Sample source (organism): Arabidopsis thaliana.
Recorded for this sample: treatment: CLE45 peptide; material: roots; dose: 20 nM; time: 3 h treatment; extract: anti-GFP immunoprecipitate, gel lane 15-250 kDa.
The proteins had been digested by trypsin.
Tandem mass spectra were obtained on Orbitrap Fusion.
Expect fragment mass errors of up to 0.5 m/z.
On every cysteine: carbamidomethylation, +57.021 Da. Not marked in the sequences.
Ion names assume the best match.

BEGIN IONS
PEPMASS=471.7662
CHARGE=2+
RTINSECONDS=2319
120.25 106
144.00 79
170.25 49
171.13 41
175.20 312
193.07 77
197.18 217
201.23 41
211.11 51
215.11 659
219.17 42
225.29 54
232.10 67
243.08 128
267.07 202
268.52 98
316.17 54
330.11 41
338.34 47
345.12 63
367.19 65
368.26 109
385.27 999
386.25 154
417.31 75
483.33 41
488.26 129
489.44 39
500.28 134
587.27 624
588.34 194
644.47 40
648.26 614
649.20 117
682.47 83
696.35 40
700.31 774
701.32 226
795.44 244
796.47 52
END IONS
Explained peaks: 385.27 = y3, 700.31 = y6, 215.11 = a2, 587.27 = y5, 175.20 = y1, 795.44 = y7-H2O, 701.32 = y6 isotope, 588.34 = y5 isotope, 386.25 = y3 isotope, 500.28 = y4, 243.08 = b2, 368.26 = y3-NH3, 367.19 = y3-H2O, 338.34 = b3-H2O, 483.33 = y4-NH3
Leading candidate: EILSDPIR
Estimated confidence: confident
Also possible: nothing close
Modifications: none
Error: -0.4 ppm
Share of listed intensity explained: 66%
Bond coverage: 5 of 7
Order not fixed by the main ion series: E1-I2, P6-I7